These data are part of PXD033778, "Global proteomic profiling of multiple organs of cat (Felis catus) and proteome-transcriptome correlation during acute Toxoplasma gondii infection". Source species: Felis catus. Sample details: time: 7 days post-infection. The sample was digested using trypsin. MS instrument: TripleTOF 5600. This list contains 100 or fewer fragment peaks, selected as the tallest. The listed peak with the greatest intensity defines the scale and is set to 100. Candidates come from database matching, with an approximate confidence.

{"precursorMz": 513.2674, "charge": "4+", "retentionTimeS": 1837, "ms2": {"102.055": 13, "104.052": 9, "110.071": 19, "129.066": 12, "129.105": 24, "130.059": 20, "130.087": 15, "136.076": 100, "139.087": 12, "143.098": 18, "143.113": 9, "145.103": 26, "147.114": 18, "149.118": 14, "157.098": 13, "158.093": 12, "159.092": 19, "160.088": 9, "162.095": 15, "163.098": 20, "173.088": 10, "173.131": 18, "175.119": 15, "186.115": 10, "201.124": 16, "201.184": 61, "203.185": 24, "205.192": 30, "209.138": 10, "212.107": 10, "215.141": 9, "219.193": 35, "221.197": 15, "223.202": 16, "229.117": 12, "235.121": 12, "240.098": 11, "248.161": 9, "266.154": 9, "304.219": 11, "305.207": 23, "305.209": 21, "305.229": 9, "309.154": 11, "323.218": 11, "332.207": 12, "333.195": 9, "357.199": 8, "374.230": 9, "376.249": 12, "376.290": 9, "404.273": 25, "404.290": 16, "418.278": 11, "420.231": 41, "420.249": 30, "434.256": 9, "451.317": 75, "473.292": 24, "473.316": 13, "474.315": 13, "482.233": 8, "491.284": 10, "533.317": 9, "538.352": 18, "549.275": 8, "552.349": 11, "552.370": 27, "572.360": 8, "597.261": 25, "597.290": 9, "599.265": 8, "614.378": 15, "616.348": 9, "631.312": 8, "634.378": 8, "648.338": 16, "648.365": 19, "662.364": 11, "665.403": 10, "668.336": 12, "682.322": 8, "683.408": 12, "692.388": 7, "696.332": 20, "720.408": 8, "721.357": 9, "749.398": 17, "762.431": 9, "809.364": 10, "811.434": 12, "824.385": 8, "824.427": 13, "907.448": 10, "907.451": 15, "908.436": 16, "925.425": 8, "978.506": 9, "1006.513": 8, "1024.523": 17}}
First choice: [iTRAQ8plex]-VTMSQASTEASSDK[iTRAQ8plex]
Reliability: possible
Also possible: nothing close
Observed mass: 2049.040 Da
Labelled peaks: Imm-E 102.06 | Imm-M 104.05 | a_1 376.29 | b_1 404.27 | y_1 451.32 | y_5 811.43 | y_7-NH3 1024.52